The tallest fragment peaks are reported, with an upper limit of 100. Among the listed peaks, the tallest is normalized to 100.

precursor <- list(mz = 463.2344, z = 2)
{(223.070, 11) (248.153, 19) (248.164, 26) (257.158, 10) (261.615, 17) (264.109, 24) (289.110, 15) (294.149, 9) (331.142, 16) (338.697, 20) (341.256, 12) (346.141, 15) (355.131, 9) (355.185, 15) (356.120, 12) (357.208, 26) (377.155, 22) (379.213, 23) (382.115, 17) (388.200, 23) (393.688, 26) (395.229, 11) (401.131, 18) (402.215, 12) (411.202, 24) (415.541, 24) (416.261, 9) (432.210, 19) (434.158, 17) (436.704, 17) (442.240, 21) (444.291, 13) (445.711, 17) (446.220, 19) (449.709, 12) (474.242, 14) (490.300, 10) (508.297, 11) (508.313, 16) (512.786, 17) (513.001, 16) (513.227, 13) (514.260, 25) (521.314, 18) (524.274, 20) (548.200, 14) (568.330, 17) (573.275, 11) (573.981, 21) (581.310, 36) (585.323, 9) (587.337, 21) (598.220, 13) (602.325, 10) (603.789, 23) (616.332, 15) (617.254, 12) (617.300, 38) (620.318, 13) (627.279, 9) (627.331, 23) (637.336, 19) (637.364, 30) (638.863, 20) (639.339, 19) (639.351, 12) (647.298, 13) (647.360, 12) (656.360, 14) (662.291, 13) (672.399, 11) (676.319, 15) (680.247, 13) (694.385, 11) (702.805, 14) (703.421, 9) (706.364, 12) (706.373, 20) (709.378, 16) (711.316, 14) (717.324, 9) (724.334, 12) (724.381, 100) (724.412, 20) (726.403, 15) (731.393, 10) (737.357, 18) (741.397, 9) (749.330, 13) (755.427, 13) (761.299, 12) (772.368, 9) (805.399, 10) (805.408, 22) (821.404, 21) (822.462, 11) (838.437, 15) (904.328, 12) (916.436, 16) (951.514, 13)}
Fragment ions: y2 at 248.164, b3 at 289.110, y3 at 395.229, b4-NH3 at 401.131, y7-NH3++ at 411.202, y4-H2O at 490.300, y4 at 508.313, b5-H2O at 513.227, y5-NH3 at 620.318, y5 at 637.364, y6-H2O at 706.373, y6 at 724.381, y7-NH3 at 821.404, y7 at 838.437
Leading candidate: SNSELFTK
Estimated confidence: 99%
Elemental formula: C40H64N10O15
Calculated mass: 924.4553 Da
Bond coverage: 6 of 7
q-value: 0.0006
Taxon: Candidatus Lokiarchaeum
Residues whose order the peaks leave open: T7-K8

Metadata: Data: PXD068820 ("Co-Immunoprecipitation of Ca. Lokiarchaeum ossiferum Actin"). The sample was prepared from Candidatus Lokiarchaeum ossiferum. The protein sample was treated with trypsin for digestion. MS used: timsTOF HT.